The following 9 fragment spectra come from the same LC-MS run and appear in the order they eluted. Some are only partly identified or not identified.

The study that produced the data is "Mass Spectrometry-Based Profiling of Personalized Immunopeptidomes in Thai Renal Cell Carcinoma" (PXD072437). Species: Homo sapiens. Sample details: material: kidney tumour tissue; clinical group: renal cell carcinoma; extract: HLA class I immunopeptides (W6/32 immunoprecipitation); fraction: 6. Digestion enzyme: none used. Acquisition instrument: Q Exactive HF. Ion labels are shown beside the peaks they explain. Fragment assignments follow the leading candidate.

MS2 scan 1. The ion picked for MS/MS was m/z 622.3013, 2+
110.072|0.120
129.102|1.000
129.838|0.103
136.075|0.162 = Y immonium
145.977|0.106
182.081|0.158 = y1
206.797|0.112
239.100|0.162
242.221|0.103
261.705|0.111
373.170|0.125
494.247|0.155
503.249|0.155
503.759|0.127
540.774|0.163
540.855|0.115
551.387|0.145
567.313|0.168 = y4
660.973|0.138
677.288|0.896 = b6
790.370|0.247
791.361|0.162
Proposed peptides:
* KEM[Oxidation]NSAKEKY, 0.50

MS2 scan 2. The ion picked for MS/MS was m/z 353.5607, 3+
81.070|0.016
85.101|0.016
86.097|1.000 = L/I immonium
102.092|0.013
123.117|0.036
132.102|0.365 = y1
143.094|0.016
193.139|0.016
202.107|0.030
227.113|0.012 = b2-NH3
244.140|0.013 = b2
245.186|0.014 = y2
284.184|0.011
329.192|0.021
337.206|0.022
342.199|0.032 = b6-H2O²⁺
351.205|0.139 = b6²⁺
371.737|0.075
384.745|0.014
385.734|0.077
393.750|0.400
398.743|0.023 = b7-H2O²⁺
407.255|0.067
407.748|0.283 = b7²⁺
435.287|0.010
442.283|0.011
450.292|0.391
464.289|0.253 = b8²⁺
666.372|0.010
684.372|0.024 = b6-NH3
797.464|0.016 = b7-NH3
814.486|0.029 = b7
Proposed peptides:
* SRSRITLLL, 0.60
* RSRTSILII, 0.40
Different peptides fit this precursor.

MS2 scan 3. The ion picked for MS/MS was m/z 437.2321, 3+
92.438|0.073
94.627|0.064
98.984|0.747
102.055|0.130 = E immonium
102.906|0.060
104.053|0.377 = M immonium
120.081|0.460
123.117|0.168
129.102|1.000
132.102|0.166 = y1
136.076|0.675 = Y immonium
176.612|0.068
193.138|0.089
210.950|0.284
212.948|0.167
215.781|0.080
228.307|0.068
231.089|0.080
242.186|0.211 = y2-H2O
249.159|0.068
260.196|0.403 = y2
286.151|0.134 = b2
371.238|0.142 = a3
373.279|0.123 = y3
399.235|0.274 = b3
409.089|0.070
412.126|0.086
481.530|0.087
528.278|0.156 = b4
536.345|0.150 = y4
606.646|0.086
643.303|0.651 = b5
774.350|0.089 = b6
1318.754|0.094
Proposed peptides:
* RELEDMYLKL, 0.99

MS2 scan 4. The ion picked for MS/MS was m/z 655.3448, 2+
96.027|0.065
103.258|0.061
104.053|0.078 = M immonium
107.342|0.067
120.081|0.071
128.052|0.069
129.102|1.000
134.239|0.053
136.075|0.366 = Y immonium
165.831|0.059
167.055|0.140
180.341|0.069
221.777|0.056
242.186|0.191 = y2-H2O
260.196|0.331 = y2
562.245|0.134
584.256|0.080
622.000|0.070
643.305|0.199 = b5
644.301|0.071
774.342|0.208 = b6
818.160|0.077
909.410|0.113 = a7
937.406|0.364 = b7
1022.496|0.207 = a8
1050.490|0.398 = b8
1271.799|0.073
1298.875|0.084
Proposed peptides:
* RELEDMYLKL, 0.90

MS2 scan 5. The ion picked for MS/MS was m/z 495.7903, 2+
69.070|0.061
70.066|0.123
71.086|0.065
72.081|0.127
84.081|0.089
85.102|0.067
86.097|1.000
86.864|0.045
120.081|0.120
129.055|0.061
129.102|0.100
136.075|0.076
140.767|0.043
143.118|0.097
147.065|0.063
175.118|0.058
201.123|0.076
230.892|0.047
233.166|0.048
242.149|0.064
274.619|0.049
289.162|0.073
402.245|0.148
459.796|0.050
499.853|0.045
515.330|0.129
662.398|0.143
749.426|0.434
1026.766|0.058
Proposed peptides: not identified

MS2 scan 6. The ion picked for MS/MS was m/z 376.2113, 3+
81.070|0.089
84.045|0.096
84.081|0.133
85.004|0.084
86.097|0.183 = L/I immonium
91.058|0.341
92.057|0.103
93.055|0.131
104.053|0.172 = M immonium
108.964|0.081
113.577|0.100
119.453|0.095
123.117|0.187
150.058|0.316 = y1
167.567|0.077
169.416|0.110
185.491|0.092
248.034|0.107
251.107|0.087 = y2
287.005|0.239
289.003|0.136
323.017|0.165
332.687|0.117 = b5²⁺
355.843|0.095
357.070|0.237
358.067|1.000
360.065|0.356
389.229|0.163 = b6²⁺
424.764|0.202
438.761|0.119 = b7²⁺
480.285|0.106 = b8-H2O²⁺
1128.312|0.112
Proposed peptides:
* RRFFGLVTM, 0.90

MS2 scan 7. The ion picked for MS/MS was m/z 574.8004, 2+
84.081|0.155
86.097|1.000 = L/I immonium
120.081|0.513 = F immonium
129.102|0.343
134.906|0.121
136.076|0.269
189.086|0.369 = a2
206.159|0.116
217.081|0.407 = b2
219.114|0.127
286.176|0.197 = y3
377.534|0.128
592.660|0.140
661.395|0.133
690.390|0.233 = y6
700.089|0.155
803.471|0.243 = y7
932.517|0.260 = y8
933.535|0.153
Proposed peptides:
* SEELTRFPGL, 0.90

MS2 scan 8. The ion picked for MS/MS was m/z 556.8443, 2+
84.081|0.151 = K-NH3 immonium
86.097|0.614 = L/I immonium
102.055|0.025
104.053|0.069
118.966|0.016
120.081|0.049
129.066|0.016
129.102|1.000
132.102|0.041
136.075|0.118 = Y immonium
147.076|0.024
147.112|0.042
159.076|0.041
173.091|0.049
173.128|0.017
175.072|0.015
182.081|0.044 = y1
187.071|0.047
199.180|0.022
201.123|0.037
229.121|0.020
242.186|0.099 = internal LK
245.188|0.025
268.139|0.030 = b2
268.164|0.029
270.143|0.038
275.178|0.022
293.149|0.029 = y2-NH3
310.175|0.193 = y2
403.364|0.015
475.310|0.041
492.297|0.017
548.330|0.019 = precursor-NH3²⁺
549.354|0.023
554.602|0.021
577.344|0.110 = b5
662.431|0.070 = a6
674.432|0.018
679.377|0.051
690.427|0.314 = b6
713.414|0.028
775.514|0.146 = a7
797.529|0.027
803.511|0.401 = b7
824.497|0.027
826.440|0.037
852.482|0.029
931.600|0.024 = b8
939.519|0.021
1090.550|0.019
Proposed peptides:
* [Gln->pyro-Glu]-QRVPILLKY, 0.99

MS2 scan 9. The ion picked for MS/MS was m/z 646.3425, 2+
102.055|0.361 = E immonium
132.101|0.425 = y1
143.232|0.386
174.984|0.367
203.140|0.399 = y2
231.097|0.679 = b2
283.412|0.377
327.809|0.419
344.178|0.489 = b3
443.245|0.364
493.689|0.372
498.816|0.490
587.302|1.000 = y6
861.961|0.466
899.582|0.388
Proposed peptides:
* TEIYVVPGETAL, 0.90